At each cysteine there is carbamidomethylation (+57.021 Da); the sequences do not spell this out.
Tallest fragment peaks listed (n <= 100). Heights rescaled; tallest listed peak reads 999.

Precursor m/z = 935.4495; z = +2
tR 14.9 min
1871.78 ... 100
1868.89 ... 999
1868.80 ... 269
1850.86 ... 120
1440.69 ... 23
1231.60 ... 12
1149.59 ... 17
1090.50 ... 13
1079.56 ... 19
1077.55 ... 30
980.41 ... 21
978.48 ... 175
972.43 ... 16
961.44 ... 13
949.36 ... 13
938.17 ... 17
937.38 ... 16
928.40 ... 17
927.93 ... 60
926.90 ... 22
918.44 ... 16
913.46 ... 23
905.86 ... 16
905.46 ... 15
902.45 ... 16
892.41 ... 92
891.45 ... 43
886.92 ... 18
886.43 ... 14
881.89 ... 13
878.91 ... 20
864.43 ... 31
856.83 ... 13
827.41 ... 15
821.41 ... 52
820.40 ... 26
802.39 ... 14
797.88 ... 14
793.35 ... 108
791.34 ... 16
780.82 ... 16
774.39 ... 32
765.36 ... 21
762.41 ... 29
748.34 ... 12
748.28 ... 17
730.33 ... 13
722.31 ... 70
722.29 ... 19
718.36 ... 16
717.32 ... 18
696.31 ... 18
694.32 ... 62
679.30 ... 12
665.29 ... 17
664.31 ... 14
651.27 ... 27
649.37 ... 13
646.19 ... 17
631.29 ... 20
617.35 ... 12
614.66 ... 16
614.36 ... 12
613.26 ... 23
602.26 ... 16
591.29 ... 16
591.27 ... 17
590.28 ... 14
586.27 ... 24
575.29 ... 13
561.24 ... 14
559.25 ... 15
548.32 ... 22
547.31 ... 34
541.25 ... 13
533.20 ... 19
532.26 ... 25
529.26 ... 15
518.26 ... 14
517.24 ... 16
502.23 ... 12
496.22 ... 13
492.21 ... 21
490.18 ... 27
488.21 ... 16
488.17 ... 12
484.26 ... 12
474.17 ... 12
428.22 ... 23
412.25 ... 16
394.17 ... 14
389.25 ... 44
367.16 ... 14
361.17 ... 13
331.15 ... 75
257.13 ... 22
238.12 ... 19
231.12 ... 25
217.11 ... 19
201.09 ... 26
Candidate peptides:
* VMAGAEYAVSENTSATLR (99%)
Elemental formula: C78H128N22O29S; Error: -5.0 ppm; Matched intensity: 22%; Bonds covered: 9 of 17; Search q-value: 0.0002; Organism: Akkermansia muciniphila; Measured neutral mass: 1868.884 Da; Specificity: one end was not made by the enzyme; Stretches of unproven order: V1-M2, A3-A5, N12-A15, T16-R18
Explained peaks:
231.12  b2
389.25  y3
541.25  b6-H2O
559.25  b6
694.32  a7
722.31  b7
762.41  y7
765.36  a8
793.35  b8
820.40  y16++
864.43  a9
891.45  y8
892.41  b9
961.44  b10-H2O
978.48  y9
1077.55  y10
1440.69  y13

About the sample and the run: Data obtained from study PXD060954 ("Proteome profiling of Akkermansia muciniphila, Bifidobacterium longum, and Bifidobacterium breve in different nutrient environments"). The sample is from Akkermansia muciniphila ATCC BAA-835. Conditions of this sample: strain: ATCC BAA-835; treatment: monoculture; medium: BHI base medium; material: cell pellet; time: 24 h. The digestion used trypsin. Analysis was carried out on timsTOF Pro.